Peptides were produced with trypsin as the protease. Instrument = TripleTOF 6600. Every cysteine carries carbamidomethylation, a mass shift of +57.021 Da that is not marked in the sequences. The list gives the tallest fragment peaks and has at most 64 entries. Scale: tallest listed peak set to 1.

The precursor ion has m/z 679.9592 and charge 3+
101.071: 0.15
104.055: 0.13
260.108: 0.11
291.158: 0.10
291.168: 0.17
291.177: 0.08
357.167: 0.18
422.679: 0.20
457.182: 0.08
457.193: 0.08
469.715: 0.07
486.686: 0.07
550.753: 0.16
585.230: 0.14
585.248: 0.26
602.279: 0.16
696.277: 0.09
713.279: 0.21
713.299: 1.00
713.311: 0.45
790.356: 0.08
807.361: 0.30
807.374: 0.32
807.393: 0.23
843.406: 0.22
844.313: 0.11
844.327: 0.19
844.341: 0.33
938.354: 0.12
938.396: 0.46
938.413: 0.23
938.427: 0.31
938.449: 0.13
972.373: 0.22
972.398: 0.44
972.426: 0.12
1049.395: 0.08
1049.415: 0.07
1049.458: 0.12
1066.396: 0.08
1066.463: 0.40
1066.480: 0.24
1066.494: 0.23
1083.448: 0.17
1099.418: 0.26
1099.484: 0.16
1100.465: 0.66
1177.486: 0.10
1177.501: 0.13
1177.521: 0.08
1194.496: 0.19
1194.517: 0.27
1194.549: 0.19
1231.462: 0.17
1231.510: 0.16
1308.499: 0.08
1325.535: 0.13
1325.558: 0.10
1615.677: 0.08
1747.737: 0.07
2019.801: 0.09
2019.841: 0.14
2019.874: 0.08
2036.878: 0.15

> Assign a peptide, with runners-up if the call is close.
1. HATM[+15.9949]QQMQQMQEQMGSK, very high

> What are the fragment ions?
b6 713.30, b9 1100.47, b8 972.40, y9 1066.46, b7 844.34, y7 807.36, y10 1194.52, b5 585.25, y8 938.41, b7 2+ 422.68, y3 291.17, b9-NH3 1083.45, b10 1231.51, imm(Q) 101.07, imm(M) 104.06, y10-NH3 1177.50, y9-NH3 1049.46, int QM 260.11, y11 1325.56, b6-NH3 696.28, b4 457.18, y8 2+ 469.72

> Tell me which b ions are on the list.
b4, b5, b6, b7, b8, b9 and b10.